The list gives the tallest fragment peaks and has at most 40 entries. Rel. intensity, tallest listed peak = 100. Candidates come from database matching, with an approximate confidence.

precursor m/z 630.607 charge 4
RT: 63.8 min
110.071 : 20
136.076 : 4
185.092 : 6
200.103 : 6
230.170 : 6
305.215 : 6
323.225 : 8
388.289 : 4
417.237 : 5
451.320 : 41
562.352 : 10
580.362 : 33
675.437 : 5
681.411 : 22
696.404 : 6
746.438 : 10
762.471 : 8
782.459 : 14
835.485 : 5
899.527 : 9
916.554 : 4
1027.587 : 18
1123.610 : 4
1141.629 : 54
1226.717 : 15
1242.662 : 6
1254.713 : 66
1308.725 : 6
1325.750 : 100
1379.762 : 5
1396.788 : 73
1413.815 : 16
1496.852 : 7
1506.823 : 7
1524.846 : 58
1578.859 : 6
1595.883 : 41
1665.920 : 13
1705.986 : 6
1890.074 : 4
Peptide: [+304.2071]-GISLSHQNLAAQAAATTEK[+304.2071]
Match confidence: 99%
Mods: a TMTpro tag on the N-terminus and a TMTpro tag on K19 | Elemental formula: C96[13C]14H185N27[15N]4O35 | Bond coverage: 15 of 18 | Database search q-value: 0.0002 | Neutral mass: 2518.399 Da | Order taken from the database: G1-S3
Explained peaks: b10 1325.75 | b11 1396.79 | b9 1254.71 | b12 1524.85 | b8 1141.63 | b13 1595.88 | y1 451.32 | y2 580.36 | y3 681.41 | immonium H 110.07 | b7 1027.59 | a9 1226.72 | y4 782.46 | b3 562.35 | b6 899.53 | b5 762.47 | a12 1496.85 | b12-H2O 1506.82 | b10-NH3 1308.73 | int. AQ 200.10 | cleaved tag 305.22 | b13-NH3 1578.86 | y5-H2O 835.49 | b11-NH3 1379.76 | b4 675.44

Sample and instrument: Derived from Rattus norvegicus. The protease used was trypsin. These spectra were measured on Q Exactive HF.